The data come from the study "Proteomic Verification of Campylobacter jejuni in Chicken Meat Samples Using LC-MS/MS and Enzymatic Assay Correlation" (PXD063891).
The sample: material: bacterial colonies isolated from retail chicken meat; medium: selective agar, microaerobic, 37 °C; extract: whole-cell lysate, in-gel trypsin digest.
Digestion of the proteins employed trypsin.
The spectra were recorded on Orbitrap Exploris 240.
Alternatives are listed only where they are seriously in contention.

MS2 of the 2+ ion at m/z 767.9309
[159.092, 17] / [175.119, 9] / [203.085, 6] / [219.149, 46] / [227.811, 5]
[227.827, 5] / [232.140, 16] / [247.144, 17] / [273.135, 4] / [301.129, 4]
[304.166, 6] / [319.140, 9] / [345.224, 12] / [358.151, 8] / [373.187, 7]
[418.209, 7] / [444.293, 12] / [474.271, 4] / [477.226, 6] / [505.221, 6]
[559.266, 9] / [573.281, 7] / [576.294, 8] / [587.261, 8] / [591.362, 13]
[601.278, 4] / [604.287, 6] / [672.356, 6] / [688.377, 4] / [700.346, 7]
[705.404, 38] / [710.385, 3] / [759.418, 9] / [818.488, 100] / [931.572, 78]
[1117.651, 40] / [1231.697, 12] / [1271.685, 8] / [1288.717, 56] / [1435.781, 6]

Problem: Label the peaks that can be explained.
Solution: 159.092 immonium W | 175.119 y1 | 219.149 a2 | 232.140 y2 | 247.144 b2 | 273.135 internal-NW-CO | 301.129 internal-NW | 304.166 b3 | 319.140 internal-FGN | 345.224 y3 | 358.151 internal-GNW | 418.209 b4 | 444.293 y4 | 474.271 internal-LNFV | 505.221 internal-FGNW | 576.294 a5 | 587.261 b5-NH3 | 591.362 y5 | 604.287 b5 | 688.377 y6-NH3 | 700.346 b6-NH3 | 705.404 y6 | 759.418 precursor-NH3++ | 818.488 y7 | 931.572 y8 | 1117.651 y9 | 1231.697 y10 | 1271.685 y11-NH3 | 1288.717 y11 | 1435.781 y12

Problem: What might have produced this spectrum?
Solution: VFGNWILNFVLGR
How sure: high

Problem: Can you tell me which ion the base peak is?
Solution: It is y7 at m/z 818.488: the last 7 residues (LNFVLGR), charge 1+.

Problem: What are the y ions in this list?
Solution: y1, y2, y3, y4, y5, y6, y7, y8, y9, y10, y11 and y12.

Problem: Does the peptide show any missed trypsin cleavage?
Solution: No site was missed.